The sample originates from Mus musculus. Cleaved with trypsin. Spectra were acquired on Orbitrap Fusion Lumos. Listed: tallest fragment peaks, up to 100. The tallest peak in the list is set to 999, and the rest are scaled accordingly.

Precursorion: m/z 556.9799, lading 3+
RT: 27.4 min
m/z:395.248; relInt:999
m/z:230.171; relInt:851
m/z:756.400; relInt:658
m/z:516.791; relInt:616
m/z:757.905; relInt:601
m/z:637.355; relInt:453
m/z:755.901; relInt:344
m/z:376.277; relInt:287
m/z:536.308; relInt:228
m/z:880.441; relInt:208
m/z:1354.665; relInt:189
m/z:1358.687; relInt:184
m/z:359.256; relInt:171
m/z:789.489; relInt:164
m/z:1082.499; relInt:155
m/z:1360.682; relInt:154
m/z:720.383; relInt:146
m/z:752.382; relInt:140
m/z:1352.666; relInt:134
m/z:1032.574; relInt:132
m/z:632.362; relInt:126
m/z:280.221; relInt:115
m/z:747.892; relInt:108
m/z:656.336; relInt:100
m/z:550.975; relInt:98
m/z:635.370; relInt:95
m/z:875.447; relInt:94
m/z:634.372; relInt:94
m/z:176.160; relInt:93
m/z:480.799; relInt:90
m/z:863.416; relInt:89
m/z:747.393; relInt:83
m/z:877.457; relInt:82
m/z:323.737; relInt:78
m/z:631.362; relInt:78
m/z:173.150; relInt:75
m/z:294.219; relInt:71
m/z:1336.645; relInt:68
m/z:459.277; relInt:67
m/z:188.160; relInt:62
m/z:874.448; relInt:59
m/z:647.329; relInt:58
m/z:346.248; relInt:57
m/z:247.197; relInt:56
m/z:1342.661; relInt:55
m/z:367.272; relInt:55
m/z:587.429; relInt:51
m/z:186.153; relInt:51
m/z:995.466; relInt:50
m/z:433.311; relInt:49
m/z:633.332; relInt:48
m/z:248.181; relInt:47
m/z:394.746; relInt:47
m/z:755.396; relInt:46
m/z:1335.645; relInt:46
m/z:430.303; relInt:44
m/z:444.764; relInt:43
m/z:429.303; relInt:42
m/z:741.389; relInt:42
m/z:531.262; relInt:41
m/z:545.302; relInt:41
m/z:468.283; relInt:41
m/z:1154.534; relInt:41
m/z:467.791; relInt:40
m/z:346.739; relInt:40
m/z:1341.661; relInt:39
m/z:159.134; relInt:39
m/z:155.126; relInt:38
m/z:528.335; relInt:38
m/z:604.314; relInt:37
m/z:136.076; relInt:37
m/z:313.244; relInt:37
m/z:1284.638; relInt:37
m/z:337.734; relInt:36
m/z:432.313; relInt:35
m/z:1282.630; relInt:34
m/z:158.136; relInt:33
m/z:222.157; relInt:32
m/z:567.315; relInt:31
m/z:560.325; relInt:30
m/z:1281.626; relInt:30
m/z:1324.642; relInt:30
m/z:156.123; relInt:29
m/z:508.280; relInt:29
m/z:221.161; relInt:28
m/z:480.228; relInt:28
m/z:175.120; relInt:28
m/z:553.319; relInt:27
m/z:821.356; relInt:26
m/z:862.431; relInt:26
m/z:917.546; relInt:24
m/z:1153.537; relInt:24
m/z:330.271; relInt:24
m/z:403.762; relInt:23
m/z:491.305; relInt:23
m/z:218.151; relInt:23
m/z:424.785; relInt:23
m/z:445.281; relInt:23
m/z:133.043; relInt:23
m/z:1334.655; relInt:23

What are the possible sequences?
  [TMT6plex]-K[TMT6plex]SDQDTC[Carbamidomethyl]K[TMT6plex] | 99%

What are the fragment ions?
* 133.04 = imm C(cam)
* 230.17 = cleaved tag
* 294.22 = b(1)++
* 337.73 = b(2)++
* 376.28 = y(1)
* 395.25 = b(3)++
* 459.28 = b(4)++
* 508.28 = b(5)-NH3++
* 516.79 = b(5)++
* 536.31 = y(2)
* 550.98 = parent-H2O+++
* 567.32 = b(6)++
* 587.43 = b(1)
* 637.36 = y(3)
* 647.33 = b(7)++
* 752.38 = y(4)
* 789.49 = b(3)
* 862.43 = y(5)-H2O
* 863.42 = y(5)-NH3
* 880.44 = y(5)
* 917.55 = b(4)
* 995.47 = y(6)
* 1032.57 = b(5)
* 1082.50 = y(7)

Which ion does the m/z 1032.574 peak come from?
The signal at m/z 1032.574 corresponds to b(5), namely the first 5 residues (KSDQD), charge 1+.

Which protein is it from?
Solute carrier family 12 member 2 (Slc12a2, P55012), residues 952 to 959.

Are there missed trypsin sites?
The missed-cleavage count is 1, with no cut after K1.

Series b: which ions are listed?
b1, b2, b3, b4, b5, b6 and b7.